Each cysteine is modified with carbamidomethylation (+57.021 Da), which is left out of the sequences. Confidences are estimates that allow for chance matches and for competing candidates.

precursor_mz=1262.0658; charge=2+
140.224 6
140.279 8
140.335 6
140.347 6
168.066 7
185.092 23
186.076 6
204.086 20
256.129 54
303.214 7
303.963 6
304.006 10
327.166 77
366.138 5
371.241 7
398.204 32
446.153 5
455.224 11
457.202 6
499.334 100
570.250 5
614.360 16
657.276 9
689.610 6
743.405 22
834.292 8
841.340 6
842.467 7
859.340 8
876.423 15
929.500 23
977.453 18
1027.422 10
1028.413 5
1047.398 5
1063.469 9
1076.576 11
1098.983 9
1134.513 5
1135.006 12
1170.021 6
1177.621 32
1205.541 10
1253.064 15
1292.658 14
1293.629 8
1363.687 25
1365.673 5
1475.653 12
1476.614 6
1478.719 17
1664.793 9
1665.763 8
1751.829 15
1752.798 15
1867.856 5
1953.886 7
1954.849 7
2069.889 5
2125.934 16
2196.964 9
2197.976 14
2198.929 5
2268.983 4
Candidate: (+42.01)-AAAAAGDSDSWDADTFSVEDPVRK - very high, 99%
PTMs: acetylation on the N-terminus
Theoretical neutral mass: 2522.1197 Da
Error: -1.1 ppm
Protein: Eukaryotic translation initiation factor 3 subunit J (EIF3J, Q0VCU8)
Organism: Bos taurus
Precursor neutral mass: 2522.117 Da
Order not fixed by the main ion series: P21-V22, R23-K24
Matched peaks:
b2	185.092
b3	256.129
y2	303.214
b4	327.166
b5	398.204
b6	455.224
y4	499.334
b7	570.250
y5	614.360
b8	657.276
y6	743.405
b10-H2O	841.340
y7	842.467
b10	859.340
y15^2	876.423
y8	929.500
y17^2	977.453
b11-H2O	1027.422
y19^2	1063.469
y9	1076.576
y20^2	1098.983
y21^2	1134.513
y21^2 M+1	1135.006
y22^2	1170.021
y10	1177.621
y23^2	1205.541
p-H2O^2	1253.064
y11	1292.658
y12	1363.687
y13	1478.719
y14	1664.793
y15	1751.829
y17	1953.886
y19	2125.934
y20	2196.964
y20 M+1	2197.976

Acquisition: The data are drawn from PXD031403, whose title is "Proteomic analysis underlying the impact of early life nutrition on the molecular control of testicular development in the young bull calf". The biological source of the sample is Bos taurus. Sample conditions: material: testes parenchyma. Proteolysis was carried out with trypsin. Fragment spectra were generated by HCD and measured on Q Exactive.